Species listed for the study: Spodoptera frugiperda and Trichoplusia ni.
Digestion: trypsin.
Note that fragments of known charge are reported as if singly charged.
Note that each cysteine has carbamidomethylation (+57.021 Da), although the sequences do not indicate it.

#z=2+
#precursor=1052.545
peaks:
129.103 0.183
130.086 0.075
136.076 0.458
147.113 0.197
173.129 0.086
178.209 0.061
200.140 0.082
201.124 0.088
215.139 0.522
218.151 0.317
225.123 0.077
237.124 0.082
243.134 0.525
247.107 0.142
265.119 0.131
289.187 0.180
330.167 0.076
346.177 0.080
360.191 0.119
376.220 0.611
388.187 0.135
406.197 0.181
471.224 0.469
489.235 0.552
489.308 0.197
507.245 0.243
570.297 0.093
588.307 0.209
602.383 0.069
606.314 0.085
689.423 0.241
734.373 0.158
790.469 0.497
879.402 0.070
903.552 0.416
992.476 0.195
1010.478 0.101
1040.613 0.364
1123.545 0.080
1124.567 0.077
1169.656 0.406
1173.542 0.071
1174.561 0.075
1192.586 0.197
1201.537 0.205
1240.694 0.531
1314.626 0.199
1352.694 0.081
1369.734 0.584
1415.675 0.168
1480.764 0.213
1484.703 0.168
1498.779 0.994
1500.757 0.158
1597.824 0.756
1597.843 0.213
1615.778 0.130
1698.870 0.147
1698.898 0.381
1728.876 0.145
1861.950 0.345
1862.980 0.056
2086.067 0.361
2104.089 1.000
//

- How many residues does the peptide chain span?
  19 amino acid residues.

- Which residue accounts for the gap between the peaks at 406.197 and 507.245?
  Here the gap is 101.048, a match for threonine (T) with its residue mass of 101.048.

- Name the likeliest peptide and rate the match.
  ELYTVEEAEHLTSLISAAK
Posterior probability: 99%
Not ruled out: n/a

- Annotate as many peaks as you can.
  y1-H2O: 129.10
y1-NH3: 130.09
imm. Y: 136.08
y1: 147.11
y2-H2O: 200.14
y2-NH3: 201.12
a2: 215.14
y2: 218.15
b2-H2O: 225.12
internal YT-CO: 237.12
b2: 243.13
internal YT-H2O: 247.11
internal YT: 265.12
y3: 289.19
internal TVE: 330.17
y4: 376.22
b3-H2O: 388.19
b3: 406.20
b4-H2O: 489.24
y5: 489.31
b4: 507.25
b5-H2O: 588.31
y6: 602.38
b5: 606.31
y7: 689.42
y8: 790.47
y9: 903.55
y10: 1040.61
y11: 1169.66
a10: 1173.54
b10: 1201.54
y12: 1240.69
b11: 1314.63
y13-NH3: 1352.69
y13: 1369.73
b12: 1415.68
y14-H2O: 1480.76
b13-H2O: 1484.70
y14: 1498.78
y15: 1597.84
b14: 1615.78
y16: 1698.90
b15: 1728.88
y17: 1861.95
precursor: 2104.09

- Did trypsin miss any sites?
  None were missed.

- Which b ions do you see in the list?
  b2, b3, b4, b5, b10, b11, b12, b14 and b15.

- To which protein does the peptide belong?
  protein O-GlcNAcase (LOC118270400, A0A9R0D6G3, Spodoptera frugiperda), residues 65 to 83 (other genes whose proteins hold it: 2).

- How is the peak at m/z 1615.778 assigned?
  The ion b14 gives the peak at m/z 1615.778; it corresponds to the first 14 residues (ELYTVEEAEHLTSL), charge 1+.